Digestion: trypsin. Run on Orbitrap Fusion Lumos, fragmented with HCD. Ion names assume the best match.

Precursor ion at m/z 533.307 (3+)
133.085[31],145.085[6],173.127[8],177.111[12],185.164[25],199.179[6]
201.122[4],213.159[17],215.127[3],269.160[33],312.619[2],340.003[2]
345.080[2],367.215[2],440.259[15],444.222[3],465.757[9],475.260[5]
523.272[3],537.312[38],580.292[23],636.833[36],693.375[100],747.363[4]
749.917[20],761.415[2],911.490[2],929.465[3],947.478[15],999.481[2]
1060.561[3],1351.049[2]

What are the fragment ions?
475.260 y(4)
465.757 y(8) 2+
523.272 y(9) 2+ +D
580.292 y(10) 2+ +N
636.833 y(11) 2+ +I
693.375 y(12) 2+ +L
749.917 y(13) 2+ +L
213.159 b(2) +VL
185.164 a(2)

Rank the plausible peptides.
- VLLINDAIRDATQR (0.99)
Another precursor seems to contribute: SLGKFDLADIPPAPR, 3+, precursor 532.96. Ions: b(2) 201.122, y(4) 440.259, y(5) 537.312, b(7) 761.415, b(9) 947.478, b(10) 1060.561